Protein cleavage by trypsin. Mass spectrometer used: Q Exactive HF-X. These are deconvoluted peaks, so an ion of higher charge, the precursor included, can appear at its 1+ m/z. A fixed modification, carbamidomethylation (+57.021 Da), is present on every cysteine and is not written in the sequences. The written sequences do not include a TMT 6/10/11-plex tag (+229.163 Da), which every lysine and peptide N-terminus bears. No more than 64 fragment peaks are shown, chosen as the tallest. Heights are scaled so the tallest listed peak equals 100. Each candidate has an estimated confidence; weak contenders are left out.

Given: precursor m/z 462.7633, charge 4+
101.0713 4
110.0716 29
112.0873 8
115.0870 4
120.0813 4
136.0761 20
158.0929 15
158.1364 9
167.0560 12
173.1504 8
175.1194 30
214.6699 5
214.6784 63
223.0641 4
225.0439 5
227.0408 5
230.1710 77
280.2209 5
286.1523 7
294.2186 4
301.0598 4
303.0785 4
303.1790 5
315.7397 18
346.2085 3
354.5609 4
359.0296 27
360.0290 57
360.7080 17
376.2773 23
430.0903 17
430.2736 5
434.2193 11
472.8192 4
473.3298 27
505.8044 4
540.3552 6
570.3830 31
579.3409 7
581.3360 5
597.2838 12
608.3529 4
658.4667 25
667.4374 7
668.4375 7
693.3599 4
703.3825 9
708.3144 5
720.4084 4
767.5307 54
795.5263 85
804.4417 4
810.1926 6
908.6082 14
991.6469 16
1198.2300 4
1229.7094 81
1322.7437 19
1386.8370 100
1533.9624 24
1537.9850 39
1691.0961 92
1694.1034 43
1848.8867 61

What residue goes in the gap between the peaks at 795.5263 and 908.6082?
The separation is 113.0819, consistent with leucine or isoleucine (L/I) at residue mass 113.0841.

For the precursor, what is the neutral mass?
The calculation (m/z − 1.00728) × 4 returns 1847.024 Da.

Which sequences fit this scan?
KAHLTNQYMQR
Assignment confidence: 0.99

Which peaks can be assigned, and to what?
y1	175.1194
y2	303.1790
y3	434.2193
y4	597.2838
b1^2+	294.2186
b2	658.4667
b3	795.5263
b4	908.6082
y1-NH3	158.0929
y2-NH3	286.1523
y5-NH3	708.3144
b5-H2O	991.6469
a3	767.5307
Imm-Q	101.0713
Imm-H	110.0716
Imm-R-NH3	112.0873
Imm-Y	136.0761
intact tag	230.1710

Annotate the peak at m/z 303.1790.
m/z 303.1790 is y2: the last 2 residues (QR), charge 1+.

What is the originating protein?
Polyadenylate-binding protein 4 (PABPC4, Q13310), residues 375 to 385.

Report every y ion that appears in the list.
y1, y2, y3 and y4.

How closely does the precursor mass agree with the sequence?
Taking 462.7633 as the calculated m/z, the error equals 0.0 ppm.